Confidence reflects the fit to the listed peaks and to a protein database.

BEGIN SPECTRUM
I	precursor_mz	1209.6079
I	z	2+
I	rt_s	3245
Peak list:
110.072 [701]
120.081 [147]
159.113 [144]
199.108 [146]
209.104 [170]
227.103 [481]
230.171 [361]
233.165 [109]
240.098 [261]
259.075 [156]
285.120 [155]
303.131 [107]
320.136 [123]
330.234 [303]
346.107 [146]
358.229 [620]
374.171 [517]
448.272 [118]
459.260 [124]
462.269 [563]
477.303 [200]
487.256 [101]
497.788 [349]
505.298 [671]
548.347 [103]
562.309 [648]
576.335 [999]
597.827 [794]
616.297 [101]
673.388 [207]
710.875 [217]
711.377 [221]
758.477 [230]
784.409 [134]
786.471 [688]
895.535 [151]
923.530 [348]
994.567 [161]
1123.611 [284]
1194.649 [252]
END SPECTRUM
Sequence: [+229.1629]-QFAPIHAEAPEFIEM[+15.9949]SVEQ
ID confidence: high
Modified residues: a TMT 6/10/11-plex tag on the N-terminus and oxidation on M15
Molecular formula: C106[13C]4H165N24[15N]O34S
Explained intensity: 75%
Cleavages seen: 11 of 18
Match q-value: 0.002
From protein: ATP synthase F(1) complex catalytic subunit beta, mitochondrial (Atp5f1b, P56480)
Protein positions: 162-180
Observed mass: 2417.201 Da
Order taken from the database: P10-E11, I13-Q19
Ion assignments:
* 358.229 = b1+
* 505.298 = b2+
* 576.335 = b3+
* 673.388 = b4+
* 786.471 = b5+
* 923.530 = b6+
* 994.567 = b7+
* 1123.611 = b8+
* 1194.649 = b9+
* 597.827 = b9++
* 710.875 = b11++
* 784.409 = b12++
* 330.234 = a1+
* 477.303 = a2+
* 758.477 = a5+
* 895.535 = a6+
* 199.108 = PE-CO internal
* 209.104 = HA internal
* 227.103 = PE internal
* 374.171 = PEF internal
* 487.256 = PEFI internal
* 616.297 = PEFIE internal
* 110.072 = imm(H)
* 120.081 = imm(F)
* 230.171 = intact tag
* 711.377 = b11++ iso1

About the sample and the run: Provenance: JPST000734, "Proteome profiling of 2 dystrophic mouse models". Organism of origin: Mus musculus. Sample details: strain: C57BL/6 background; material: tibialis anterior muscle; health: mixed: healthy and Duchenne muscular dystrophy models; time: 16 weeks of age; multiplexed genotypes: wild type, mdx, mdx52 (3 mice each); fraction: IEF fraction 47. The enzyme used for digestion was trypsin. The fragmentation method was HCD, and the measurements were made on Q Exactive.